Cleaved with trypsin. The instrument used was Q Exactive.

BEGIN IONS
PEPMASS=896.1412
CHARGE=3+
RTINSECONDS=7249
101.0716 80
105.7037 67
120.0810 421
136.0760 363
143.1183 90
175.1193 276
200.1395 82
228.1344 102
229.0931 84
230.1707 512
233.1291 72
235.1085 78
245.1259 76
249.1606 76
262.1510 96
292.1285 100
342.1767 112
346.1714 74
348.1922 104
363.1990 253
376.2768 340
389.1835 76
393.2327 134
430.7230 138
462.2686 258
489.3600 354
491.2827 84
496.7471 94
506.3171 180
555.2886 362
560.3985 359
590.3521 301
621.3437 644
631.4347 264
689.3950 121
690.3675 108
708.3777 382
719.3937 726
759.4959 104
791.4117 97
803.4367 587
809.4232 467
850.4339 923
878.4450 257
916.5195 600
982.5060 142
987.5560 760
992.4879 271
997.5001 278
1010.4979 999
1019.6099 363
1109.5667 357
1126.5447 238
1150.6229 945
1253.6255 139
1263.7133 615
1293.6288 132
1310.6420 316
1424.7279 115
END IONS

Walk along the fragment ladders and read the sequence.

The precursor at m/z 896.1412, charge 3+, has a neutral mass of 2685.402 Da.

y series, read from the C-terminus, beginning at water plus a proton (19.018):
y1 175.1193: +156.1015 = R
y2 262.1510: +87.0317 = S
y3 363.1990: +101.0480 = T
y4 462.2686: +99.0696 = V
y6 689.3950: +227.1264 = perhaps A + R, or L/I + N, or Q + V (order unknown)
y7 803.4367: +114.0417 = N
y8 916.5195: +113.0828 = L/I
y9 987.5560: +71.0365 = A
y10 1150.6229: +163.0669 = Y
y11 1263.7133: +113.0904 = L/I
Remaining mass between the last y ion and MH+: 1422.70 = an unassigned stretch

b series read N-terminus first; origin at a proton (1.007):
b1 393.2327: +392.2254 = Y with the terminal +229.16
b2 506.3171: +113.0844 = L/I
b3 621.3437: +115.0266 = D
b4 708.3777: +87.0340 = S
b5 809.4232: +101.0455 = T
b7 1010.4979: +201.0747 = perhaps N + S (order unknown)
b8 1109.5667: +99.0688 = V
b10 1253.6255: +144.0588 = perhaps G + S (order unknown)
b11 1310.6420: +57.0165 = G

Given the precursor mass, the b ion at 1310.6420 and the y ion at 1263.7133 break bonds that are 113.06 apart: L/I

Sequence with mass gaps: [+229.1629]-YLDST{201.0747}V{144.0588}GLLYALN{227.1264}VTSR. Read L as L or I.

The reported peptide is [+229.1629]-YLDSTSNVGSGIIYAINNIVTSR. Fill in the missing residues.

- SN: calculated 201.075, observed 201.0747
- GS: calculated 144.053, observed 144.0588
- NI: calculated 227.127, observed 227.1264
Its calculated mass is 2685.418 Da, and the precursor gives 2685.402.

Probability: 0.99
Annotated peaks: imm. Y (136.08), y1 (175.12), internal IN-CO (200.14), internal IN (228.13), internal NN (229.09), intact tag (230.17), internal YA (235.11), y2-NH3 (245.13), y2 (262.15), internal INN (342.18), y3-NH3 (346.17), internal IYA (348.19), y3 (363.20), b1 (393.23), y4 (462.27), b2 (506.32), b3 (621.34), y6 (689.40), b4-H2O (690.37), b4 (708.38), b5-H2O (791.41), y7 (803.44), b5 (809.42), b6-H2O (878.45), y8 (916.52), a7 (982.51), y9 (987.56), b7-H2O (992.49), b7 (1010.50), b8 (1109.57), y10 (1150.62), b10 (1253.63), y11 (1263.71), b11 (1310.64)